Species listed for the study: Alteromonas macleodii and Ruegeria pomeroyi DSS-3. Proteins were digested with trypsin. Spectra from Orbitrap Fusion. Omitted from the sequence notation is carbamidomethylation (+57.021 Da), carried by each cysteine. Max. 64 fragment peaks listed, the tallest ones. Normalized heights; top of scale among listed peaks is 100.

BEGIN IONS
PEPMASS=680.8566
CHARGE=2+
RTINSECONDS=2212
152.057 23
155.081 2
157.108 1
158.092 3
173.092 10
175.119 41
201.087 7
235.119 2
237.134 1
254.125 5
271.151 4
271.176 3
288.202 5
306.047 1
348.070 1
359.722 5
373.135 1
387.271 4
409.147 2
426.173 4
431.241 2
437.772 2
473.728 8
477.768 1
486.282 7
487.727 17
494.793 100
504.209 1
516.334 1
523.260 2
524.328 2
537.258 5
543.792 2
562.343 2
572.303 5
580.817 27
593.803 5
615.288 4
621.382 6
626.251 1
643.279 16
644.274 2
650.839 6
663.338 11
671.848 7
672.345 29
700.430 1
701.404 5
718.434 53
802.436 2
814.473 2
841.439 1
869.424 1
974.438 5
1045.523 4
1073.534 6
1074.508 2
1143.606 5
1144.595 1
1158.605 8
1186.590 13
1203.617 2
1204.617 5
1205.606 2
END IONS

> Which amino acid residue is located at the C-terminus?
The residue is arginine (R).

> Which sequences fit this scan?
AEGDNRPPHVLR (confidence 99%)

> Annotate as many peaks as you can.
494.793 is y(8)++, 718.434 is y(6), 175.119 is y(1), 672.345 is parent-NH3++, 580.817 is y(10)++, 487.727 is b(9)++, 643.279 is b(6), 1186.590 is b(11), 173.092 is a(2), 1158.605 is a(11), 201.087 is b(2), 486.282 is y(8)-NH3++, 671.848 is parent-H2O++, 621.382 is y(5), 359.722 is y(6)++, 974.438 is b(9), 537.258 is b(10)++, 701.404 is y(6)-NH3, 572.303 is y(10)-NH3++, 288.202 is y(2), 1143.606 is y(10)-NH3, 593.803 is b(11)++, 615.288 is a(6), 271.151 is int NR, 387.271 is y(3), 158.092 is y(1)-NH3, 271.176 is y(2)-NH3, 235.119 is int PH, 437.772 is y(7)++, 543.792 is y(9)-NH3++, 524.328 is y(4), 431.241 is int PPHV, 373.135 is b(4), 626.251 is b(6)-NH3, 237.134 is int HV, 157.108 is y(1)-H2O

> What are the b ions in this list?
b2, b4, b6, b9, b10 and b11.

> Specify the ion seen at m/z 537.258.
m/z: 537.258 | Ion: b(10)++ | Description: the first 10 residues (AEGDNRPPHV), charge 2+

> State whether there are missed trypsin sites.
No, none.

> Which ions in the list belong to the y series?
y1, y2, y3, y4, y5, y6, y7, y8 and y10.